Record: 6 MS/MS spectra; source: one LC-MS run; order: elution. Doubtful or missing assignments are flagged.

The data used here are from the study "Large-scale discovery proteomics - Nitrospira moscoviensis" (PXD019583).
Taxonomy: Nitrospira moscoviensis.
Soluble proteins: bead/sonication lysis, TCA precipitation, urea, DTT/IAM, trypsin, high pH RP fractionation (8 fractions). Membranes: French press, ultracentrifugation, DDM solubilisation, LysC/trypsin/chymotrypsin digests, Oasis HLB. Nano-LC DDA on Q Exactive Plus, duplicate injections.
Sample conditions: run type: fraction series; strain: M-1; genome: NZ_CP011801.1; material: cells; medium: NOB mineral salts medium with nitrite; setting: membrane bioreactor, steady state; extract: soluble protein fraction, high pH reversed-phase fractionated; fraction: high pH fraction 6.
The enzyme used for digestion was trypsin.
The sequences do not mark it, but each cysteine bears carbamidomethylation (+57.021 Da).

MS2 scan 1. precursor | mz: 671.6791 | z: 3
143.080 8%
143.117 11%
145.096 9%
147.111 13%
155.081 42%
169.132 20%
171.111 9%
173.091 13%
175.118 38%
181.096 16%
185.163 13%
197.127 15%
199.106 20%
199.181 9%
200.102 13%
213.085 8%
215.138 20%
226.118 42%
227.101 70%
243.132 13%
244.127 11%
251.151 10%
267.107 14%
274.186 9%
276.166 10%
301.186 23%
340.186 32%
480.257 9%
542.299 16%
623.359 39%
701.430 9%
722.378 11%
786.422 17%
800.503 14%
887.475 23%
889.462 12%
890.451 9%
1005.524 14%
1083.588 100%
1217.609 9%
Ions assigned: 175.118 [y1+ +R] | 276.166 [y2+ +T] | 623.359 [y5+ +PHL] | 786.422 [y6+ +Y] | 887.475 [y7+ +T] | 1083.588 [y9+ +PV] | 542.299 [y9++] | 173.091 [b2+ +AT] | 244.127 [b3+ +A] | 155.081 [b2-H2O+] | 226.118 [b3-H2O+] | 145.096 [a2+] | 143.080 [internal AA] | 169.132 [internal PV-CO] | 197.127 [internal PV] | 199.106 [internal PE-CO] | 200.102 [internal AAG] | 215.138 [internal LT] | 227.101 [internal PE] | 243.132 [internal EL] | 251.151 [internal HL] | 340.186 [internal PEL]
Best match: ATAAGSMPELPVTYPHLTR picked at isotope +1 [90%]
Molecular formula: C89H142N24O27S
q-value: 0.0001
Protein: Pyruvate kinase (pyk, A0A0K2GJ54)
Measured neutral mass: 2012.015 Da (M+1 peak)

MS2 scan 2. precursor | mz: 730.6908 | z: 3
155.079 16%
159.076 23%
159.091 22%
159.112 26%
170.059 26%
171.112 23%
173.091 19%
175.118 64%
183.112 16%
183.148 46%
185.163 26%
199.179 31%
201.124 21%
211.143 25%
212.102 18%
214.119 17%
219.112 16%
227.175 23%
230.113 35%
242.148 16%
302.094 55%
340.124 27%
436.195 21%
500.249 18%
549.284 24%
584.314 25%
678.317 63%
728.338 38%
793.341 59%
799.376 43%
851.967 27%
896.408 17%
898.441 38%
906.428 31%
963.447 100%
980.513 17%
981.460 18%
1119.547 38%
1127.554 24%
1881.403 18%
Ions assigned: 175.118 [y1+ +R] | 436.195 [y3+ +CT] | 549.284 [y4+ +L] | 678.317 [y5+ +E] | 793.341 [y6+ +D] | 906.428 [y7+ +L] | 963.447 [y8+ +G] | 1119.547 [y10+ +GV] | 340.124 [b3+ +SDH] | 728.338 [b7+] | 799.376 [b8+ +A] | 898.441 [b9+ +V] | 500.249 [b10++ +T] | 1127.554 [b12+ +AG] | 981.460 [b10-H2O+] | 155.079 [internal TA-H2O] | 171.112 [internal IG] | 173.091 [internal TA] | 183.112 [internal VT-H2O] | 201.124 [internal VT] | 212.102 [internal TAG-H2O] | 214.119 [internal GVG] | 219.112 [internal AF] | 230.113 [internal TAG] | 242.148 [internal IGA]
Best match: SDHIGAFAVTAGVGLDELCTR picked at isotope +1 [99%]
Molecular formula: C93H149N27O32S
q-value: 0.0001
Protein: Methionine synthase (metH, A0A0K2GCU2)
Measured neutral mass: 2189.051 Da (M+1 peak)

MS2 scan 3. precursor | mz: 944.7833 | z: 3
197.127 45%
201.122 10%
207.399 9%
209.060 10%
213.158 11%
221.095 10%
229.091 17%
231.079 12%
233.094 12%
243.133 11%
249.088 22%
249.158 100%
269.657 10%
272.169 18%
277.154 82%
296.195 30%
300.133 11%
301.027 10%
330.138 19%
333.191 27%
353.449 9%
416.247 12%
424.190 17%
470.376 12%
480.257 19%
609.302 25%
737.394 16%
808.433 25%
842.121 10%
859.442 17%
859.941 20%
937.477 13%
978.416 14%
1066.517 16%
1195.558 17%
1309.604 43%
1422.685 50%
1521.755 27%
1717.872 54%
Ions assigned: 333.191 [y2+ +WK] | 480.257 [y3+ +F] | 609.302 [y4+ +E] | 737.394 [y5+ +K] | 808.433 [y6+ +A] | 937.477 [y7+ +E] | 1066.517 [y8+ +E] | 1195.558 [y9+ +E] | 1422.685 [y11+ +LN] | 1717.872 [y14+ +PVV] | 859.442 [y14++] | 277.154 [b2+ +IY] | 424.190 [b3+ +M[+15.9949]] | 249.158 [a2+] | 197.127 [internal PV] | 213.158 [internal VL] | 221.095 [internal M[+15.9949]T-CO] | 229.091 [internal NN] | 231.079 [internal M[+15.9949]T-H2O] | 249.088 [internal M[+15.9949]T] | 296.195 [internal PVV] | 330.138 [internal NNT] | 859.941 [y14++ M+1]
Best match: IYM[+15.9949]TGMANNTPVVLNEEEAKEFWK picked at isotope +2 [85%]; else IYMTGM[+15.9949]ANNTPVVLNEEEAKEFWK picked at isotope +2 [10%]
Molecular formula: C126H192N30O40S2
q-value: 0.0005
Protein: Uncharacterized protein (NITMOv2_0320, A0A0K2G727)
Measured neutral mass: 2831.328 Da (M+2 peak)

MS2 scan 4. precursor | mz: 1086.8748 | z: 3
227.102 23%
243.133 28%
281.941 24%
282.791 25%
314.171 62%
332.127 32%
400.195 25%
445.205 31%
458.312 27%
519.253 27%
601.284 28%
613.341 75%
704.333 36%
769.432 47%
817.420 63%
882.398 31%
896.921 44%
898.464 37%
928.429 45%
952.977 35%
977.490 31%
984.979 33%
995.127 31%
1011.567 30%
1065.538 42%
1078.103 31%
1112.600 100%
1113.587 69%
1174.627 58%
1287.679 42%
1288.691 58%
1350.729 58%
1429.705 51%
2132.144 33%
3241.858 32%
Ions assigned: 613.341 [y5+] | 769.432 [y7+ +GV] | 898.464 [y8+ +E] | 1011.567 [y9+ +L] | 1174.627 [y10+ +Y] | 601.284 [b5+] | 928.429 [b16++] | 984.979 [b17++ +I]
Best match: ERSIDEM[+15.9949]KDADELIGHILYLEGVPNVQR picked at isotope +3 [90%]
Molecular formula: C140H227N39O48S
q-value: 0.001
Protein: Bacterioferritin (bfrB, A0A0K2G8K8)
Measured neutral mass: 3257.603 Da (M+3 peak)

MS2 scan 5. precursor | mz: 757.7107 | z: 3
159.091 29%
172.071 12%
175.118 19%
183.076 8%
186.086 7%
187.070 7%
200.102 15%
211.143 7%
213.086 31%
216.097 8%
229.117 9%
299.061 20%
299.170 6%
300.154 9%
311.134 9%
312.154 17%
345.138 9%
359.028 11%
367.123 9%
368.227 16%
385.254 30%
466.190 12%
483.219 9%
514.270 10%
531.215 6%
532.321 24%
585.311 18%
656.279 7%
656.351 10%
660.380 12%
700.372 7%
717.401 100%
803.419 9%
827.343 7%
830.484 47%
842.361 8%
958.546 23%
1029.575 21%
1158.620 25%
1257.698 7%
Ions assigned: 175.118 [y1+ +R] | 385.254 [y3+ +PL] | 532.321 [y4+ +F] | 660.380 [y5+ +Q] | 717.401 [y6+ +G] | 830.484 [y7+ +L] | 958.546 [y8+ +Q] | 1029.575 [y9+ +A] | 1158.620 [y10+ +E] | 1257.698 [y11+ +V] | 172.071 [b2+ +GN] | 483.219 [b5+ +PDV] | 827.343 [b8+ +SQE] | 368.227 [y3-NH3+] | 700.372 [y6-NH3+] | 367.123 [b4-NH3+] | 466.190 [b5-NH3+] | 186.086 [internal GQ] | 200.102 [internal AQ] | 211.143 [internal PL] | 213.086 [internal PD] | 216.097 [internal SQ] | 229.117 [internal VE] | 299.170 [internal QLG] | 300.154 [internal VEA] | 312.154 [internal PDV] | 345.138 [internal SQE] | 531.215 [internal SQEW] | 159.091 [imm(W)]
Best match: GNPDVSQEWVEAQLGQFPLR picked at isotope +1 [99%]
Molecular formula: C101H152N28O32
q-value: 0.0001
Protein: Bifunctional uridylyltransferase/uridylyl-removing enzyme (glnD, A0A0K2GAR8)
Measured neutral mass: 2270.110 Da (M+1 peak)

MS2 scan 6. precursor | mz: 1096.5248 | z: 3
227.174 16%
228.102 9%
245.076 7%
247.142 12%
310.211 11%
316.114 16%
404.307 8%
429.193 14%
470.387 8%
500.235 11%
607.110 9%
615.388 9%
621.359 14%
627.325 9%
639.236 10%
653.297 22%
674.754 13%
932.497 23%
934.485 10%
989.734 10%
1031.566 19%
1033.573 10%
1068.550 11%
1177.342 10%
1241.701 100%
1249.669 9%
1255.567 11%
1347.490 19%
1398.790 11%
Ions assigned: 932.497 [y8+] | 1031.566 [y9+ +V] | 1241.701 [y11+ +PL] | 621.359 [y11++] | 1347.490 [b12+] | 245.076 [internal ED] | 247.142 [internal FV] | 310.211 [internal VPL] | 316.114 [internal AED] | 429.193 [internal LAED]
Best match: SGCSAYDCEFVALAEDLGVPLVTTDQQVLK picked at isotope +2 [60%]
Measured neutral mass: 3286.553 Da (M+2 peak)